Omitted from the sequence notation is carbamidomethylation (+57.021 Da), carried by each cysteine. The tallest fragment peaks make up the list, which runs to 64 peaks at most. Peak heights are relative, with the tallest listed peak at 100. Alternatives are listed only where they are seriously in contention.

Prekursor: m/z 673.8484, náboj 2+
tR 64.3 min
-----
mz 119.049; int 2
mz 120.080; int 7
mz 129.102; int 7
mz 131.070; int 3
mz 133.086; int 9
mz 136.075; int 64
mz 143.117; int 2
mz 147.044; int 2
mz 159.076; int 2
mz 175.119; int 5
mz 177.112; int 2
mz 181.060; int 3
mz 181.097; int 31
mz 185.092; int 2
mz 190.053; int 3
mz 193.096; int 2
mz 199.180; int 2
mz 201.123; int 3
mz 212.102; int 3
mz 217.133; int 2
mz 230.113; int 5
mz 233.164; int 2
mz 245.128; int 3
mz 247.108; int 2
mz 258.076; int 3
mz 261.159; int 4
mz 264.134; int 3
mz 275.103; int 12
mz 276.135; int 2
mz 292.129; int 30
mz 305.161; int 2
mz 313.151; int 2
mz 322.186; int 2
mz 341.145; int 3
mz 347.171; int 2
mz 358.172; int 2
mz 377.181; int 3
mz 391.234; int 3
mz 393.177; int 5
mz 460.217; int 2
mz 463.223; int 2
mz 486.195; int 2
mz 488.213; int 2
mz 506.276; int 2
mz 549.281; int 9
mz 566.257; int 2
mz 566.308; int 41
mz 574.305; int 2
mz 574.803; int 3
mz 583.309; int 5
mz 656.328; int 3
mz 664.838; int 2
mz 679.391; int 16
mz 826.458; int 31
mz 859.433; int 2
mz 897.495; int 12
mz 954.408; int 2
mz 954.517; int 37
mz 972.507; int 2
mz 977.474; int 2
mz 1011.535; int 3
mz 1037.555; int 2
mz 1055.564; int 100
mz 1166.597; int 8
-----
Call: YQTGAFLPFFR
Probability correct: 99%
Not ruled out: none found
Modified residues: none | Molecular formula: C67H91N15O15 | Theoretical neutral mass: 1345.6819 Da | Share of listed intensity explained: 78% | From protein: Glucosidase II subunit alpha (GCS2alpha, Q7KMM4) | Position in protein: 641-651 | Protein's organism: Drosophila melanogaster | Neutral mass: 1345.682 Da | Cleavage: one end was not made by the enzyme | Order taken from the database: Y1-Q2, P8-F9
Peaks accounted for: 175.119 = y1; 322.186 = y2; 566.308 = y4; 679.391 = y5; 826.458 = y6; 897.495 = y7; 954.517 = y8; 1055.564 = y9; 292.129 = b2; 393.177 = b3; 305.161 = y2-17; 549.281 = y4-17; 1037.555 = y9-18; 1166.597 = y10-17; 583.309 = y10-18^2; 275.103 = b2-17; 264.134 = a2; 664.838 = prec-18^2; 159.076 = internal-TG; 212.102 = internal-QT-18; 217.133 = internal-PF-28; 230.113 = internal-QT; 233.164 = internal-FL-28; 245.128 = internal-PF; 261.159 = internal-FL; 276.135 = internal-GAF; 358.172 = internal-QTGA; 377.181 = internal-TGAF; 120.080 = imm F; 136.075 = imm Y

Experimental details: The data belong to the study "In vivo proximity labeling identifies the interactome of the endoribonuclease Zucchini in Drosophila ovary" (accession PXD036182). The sample comes from Drosophila melanogaster. Ovaries lysed in SDS, acetone precipitated, urea denatured, reduced, alkylated, trypsin digested; biotinylated peptides enriched on streptavidin beads and eluted with acetonitrile/TFA; label-free LC-MS/MS on Orbitrap Eclipse. Recorded for this sample: material: ovary; extract: streptavidin-enriched biotinylated peptides. The sample was digested using trypsin. Mass spectrometer: Orbitrap Eclipse. Fragmentation method: HCD.